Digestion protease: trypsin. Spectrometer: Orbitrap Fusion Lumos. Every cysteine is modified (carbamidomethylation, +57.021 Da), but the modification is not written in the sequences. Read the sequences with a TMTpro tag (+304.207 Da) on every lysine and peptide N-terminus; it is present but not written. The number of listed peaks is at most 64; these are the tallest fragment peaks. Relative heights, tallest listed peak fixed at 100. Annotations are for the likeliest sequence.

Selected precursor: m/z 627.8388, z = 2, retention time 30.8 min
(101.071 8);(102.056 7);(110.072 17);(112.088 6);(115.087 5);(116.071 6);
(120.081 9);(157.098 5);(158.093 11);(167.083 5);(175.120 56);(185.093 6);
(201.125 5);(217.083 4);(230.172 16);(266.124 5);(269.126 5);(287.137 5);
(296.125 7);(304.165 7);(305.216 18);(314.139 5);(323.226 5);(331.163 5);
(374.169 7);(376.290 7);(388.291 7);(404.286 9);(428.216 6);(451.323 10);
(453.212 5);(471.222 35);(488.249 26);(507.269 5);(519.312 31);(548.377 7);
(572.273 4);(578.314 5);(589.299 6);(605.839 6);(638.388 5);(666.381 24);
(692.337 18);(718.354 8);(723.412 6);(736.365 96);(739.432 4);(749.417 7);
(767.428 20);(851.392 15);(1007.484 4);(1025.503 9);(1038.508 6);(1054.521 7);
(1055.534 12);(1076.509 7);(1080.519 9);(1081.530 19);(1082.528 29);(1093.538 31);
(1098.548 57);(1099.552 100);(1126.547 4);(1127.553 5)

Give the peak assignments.
102.056 imm(E), 112.088 imm(R-NH3), 120.081 imm(F), 157.098 PS-CO internal, 158.093 y1-NH3, 167.083 PS-H2O internal, 175.120 y1, 185.093 PS internal, 217.083 SE internal, 287.137 y2-NH3, 296.125 PSE-H2O internal, 304.165 y2, 305.216 whole tag, 314.139 PSE internal, 374.169 y3-NH3, 376.290 a1, 404.286 b1, 471.222 y4-NH3, 488.249 y4, 519.312 b2, 572.273 y5-NH3, 589.299 y5, 638.388 a3, 666.381 b3, 718.354 y6-H2O, 736.365 y6, 739.432 a4, 749.417 b4-H2O, 767.428 b4, 851.392 y7

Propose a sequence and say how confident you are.
VDFTPSER, probability 0.99